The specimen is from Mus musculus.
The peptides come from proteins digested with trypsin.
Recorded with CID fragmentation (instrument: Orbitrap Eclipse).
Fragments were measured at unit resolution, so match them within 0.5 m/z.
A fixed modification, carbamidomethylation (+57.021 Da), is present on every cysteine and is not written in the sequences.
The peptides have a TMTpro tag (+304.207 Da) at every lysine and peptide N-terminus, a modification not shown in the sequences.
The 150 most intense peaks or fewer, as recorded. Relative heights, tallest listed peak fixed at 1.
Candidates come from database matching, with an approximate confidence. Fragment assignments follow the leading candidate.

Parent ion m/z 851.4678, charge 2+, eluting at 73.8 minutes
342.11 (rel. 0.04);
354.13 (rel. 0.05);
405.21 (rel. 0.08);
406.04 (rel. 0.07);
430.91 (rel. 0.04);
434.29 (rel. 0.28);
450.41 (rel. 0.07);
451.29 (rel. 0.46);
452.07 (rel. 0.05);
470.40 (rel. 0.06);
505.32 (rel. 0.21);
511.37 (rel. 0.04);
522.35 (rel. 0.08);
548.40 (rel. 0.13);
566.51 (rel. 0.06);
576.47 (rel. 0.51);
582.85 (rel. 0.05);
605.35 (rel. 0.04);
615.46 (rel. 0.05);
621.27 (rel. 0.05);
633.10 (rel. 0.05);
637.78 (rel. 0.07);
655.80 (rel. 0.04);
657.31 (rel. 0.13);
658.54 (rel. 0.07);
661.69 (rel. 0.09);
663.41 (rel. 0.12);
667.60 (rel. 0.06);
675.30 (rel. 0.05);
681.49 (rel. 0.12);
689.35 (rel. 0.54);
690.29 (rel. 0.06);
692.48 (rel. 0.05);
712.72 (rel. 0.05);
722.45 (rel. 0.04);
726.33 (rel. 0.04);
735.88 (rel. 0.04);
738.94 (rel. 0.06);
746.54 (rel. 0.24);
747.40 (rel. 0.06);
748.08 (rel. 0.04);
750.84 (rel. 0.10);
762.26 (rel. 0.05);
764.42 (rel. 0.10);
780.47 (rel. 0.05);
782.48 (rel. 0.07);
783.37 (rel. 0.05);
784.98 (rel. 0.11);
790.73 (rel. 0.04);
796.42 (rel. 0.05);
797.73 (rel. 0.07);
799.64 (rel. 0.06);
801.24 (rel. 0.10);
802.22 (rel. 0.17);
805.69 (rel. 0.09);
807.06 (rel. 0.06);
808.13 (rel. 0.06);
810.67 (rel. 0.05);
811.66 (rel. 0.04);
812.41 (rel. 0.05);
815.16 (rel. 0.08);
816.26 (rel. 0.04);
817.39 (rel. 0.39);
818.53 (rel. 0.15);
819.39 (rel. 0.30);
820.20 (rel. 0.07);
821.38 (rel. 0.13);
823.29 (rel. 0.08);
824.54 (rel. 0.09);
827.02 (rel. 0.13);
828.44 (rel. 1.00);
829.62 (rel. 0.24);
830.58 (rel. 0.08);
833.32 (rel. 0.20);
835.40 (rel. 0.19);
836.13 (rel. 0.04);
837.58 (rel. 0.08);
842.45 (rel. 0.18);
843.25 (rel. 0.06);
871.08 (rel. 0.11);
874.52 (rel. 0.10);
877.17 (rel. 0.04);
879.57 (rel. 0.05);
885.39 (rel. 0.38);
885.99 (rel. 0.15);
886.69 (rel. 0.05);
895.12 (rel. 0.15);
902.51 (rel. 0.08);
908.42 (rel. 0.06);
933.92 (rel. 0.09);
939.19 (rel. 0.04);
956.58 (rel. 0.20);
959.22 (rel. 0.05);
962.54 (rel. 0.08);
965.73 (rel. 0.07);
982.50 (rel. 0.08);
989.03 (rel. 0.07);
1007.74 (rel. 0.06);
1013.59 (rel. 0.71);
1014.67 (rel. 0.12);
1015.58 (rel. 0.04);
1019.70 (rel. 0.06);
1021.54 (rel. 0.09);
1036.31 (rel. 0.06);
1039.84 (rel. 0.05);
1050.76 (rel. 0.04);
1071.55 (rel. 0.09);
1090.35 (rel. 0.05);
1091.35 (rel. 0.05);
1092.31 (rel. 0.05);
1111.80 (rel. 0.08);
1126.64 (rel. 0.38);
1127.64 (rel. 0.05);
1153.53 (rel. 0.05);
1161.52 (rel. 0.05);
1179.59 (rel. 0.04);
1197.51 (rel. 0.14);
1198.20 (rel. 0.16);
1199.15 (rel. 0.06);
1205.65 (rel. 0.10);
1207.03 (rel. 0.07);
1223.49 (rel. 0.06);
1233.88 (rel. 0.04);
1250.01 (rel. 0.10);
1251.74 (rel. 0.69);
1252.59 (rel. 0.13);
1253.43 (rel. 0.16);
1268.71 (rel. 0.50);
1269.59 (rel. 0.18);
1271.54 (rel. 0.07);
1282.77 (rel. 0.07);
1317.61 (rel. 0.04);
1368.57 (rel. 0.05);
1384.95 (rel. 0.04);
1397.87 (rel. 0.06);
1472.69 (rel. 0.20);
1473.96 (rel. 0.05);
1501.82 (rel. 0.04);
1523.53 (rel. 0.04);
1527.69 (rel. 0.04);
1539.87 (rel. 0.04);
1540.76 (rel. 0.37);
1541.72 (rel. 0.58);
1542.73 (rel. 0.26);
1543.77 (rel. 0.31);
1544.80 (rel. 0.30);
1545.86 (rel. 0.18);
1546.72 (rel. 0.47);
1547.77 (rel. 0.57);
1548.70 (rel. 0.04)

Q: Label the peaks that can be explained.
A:
* 451.29 = y1 +K
* 566.51 = y2 +D
* 681.49 = y3 +S(+27.99)
* 828.44 = y4 +F
* 885.39 = y5 +G
* 956.58 = y6 +A
* 1013.59 = y7 +G
* 1126.64 = y8 +L
* 1197.51 = y9 +A
* 1268.71 = y10 +A
* 434.29 = b1 +E
* 505.32 = b2 +A
* 576.47 = b3 +A
* 689.35 = b4 +L
* 746.54 = b5 +G
* 817.39 = b6 +A
* 874.52 = b7 +G
* 1021.54 = b8 +F
* 1251.74 = b10 +S(+27.99)D
* 663.41 = y3-H2O
* 1179.59 = y9-H2O
* 548.40 = a3 or y2-H2O
* 842.45 = p-H2O(2+)
* 690.29 = b4 13C
* 747.40 = b5 13C
* 818.53 = b6 13C
* 829.62 = y4 13C
* 1014.67 = y7 13C
* 1127.64 = y8 13C
* 1252.59 = b10 13C
* 1269.59 = y10 13C

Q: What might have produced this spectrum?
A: EAALGAGFS(+27.99)DK
Reliability: 0.90